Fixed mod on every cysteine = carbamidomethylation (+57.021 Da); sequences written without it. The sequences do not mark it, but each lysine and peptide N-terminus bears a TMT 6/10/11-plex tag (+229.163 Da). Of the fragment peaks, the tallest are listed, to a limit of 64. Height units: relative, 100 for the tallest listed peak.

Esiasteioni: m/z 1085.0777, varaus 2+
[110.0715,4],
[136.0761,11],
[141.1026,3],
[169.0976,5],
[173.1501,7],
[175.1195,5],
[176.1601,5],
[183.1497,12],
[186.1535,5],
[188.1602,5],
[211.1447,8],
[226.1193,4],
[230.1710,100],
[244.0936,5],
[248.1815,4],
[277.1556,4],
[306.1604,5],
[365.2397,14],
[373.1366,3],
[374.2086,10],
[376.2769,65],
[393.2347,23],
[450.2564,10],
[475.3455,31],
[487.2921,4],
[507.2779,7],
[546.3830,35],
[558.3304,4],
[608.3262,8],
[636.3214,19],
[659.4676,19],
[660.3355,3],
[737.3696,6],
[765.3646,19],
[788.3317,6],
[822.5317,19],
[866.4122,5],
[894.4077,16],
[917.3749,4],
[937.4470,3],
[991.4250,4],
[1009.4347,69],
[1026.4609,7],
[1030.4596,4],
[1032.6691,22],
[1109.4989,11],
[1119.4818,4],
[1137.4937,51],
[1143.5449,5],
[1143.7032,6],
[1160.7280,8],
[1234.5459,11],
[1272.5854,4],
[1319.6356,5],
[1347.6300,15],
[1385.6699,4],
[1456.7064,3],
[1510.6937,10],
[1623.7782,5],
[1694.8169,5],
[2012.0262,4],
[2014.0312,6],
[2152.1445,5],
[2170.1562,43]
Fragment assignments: immonium Y = 136.0761, internal PI-28 = 183.1497, internal PI = 211.1447, internal QP = 226.1193, tag ion = 230.1710, internal DQ = 244.0936, internal IY = 277.1556, a1 = 365.2397, internal EDQ = 373.1366, internal PIY = 374.2086, y1 = 376.2769, b1 = 393.2347, b2 = 450.2564, y2 = 475.3455, internal PIYL = 487.2921, b3 = 507.2779, y3 = 546.3830, internal PIYLA = 558.3304, a4 = 608.3262, b4 = 636.3214, y4 = 659.4676, a5 = 737.3696, b5 = 765.3646, y5 = 822.5317, a6 = 866.4122, b6 = 894.4077, b7-18 = 991.4250, b7 = 1009.4347, y7 = 1032.6691, a8 = 1109.4989, b8-18 = 1119.4818, b8 = 1137.4937, y8-17 = 1143.7032, y8 = 1160.7280, b9 = 1234.5459, a10 = 1319.6356, b10 = 1347.6300, b11 = 1510.6937, b12 = 1623.7782, b13 = 1694.8169
Peptide call: YGGEEEDQPIYLAVK
Certainty: 0.99
Theoretical neutral mass: 2168.1407 Da
Precursor error: +0.1 ppm
Backbone bonds with an ion: 14 of 14
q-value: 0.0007
Source protein: Neudesin (NENF, Q9UMX5)
Protein positions: 55-69
Taxon: Homo sapiens
Neutral mass: 2168.141 Da

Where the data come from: Taxonomy: Homo sapiens. Sample conditions: strain: iPSC line with NKX2-1 GFP and SFTPC tdTomato reporters; material: iPSC-derived alveolar epithelial type 2 cells; genotype: doxycycline-inducible KRAS G12D in AAVS1; extract: whole proteome; tmt mix: doxycycline vs vehicle. Proteins were digested with trypsin. Source instrument: Q Exactive HF-X. Fragment peaks have been charge-reduced to 1+ wherever their charge could be determined.